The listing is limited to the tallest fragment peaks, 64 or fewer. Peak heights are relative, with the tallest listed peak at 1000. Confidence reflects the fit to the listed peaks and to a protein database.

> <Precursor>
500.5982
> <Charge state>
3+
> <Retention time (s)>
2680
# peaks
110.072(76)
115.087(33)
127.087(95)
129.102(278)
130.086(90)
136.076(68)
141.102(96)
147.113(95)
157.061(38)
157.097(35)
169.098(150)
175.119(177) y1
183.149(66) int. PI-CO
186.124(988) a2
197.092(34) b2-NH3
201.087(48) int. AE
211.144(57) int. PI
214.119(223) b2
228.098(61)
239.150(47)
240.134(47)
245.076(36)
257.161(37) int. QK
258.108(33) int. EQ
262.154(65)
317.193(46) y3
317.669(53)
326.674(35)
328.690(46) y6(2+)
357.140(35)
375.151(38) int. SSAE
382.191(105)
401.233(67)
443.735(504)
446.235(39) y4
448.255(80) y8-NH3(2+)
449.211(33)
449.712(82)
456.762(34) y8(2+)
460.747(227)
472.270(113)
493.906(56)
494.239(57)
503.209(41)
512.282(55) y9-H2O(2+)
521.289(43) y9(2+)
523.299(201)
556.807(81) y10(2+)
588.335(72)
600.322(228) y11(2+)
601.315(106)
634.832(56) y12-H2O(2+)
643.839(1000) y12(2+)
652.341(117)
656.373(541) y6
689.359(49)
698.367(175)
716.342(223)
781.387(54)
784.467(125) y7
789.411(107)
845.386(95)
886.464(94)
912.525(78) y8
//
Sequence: NVSSAEQKPIEAAR (firm, 99%)
Modified residues: none
Formula: C62H106N20O23
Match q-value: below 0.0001
Taxon: Drosophila melanogaster

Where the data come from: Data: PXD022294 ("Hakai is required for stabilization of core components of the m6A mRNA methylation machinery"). The origin of the sample is Drosophila melanogaster. Sample conditions: strain: S2R+; material: cells; genotype: control knockdown (lacZ dsRNA). The digestion used trypsin. Which instrument and fragmentation? Q Exactive Plus and HCD.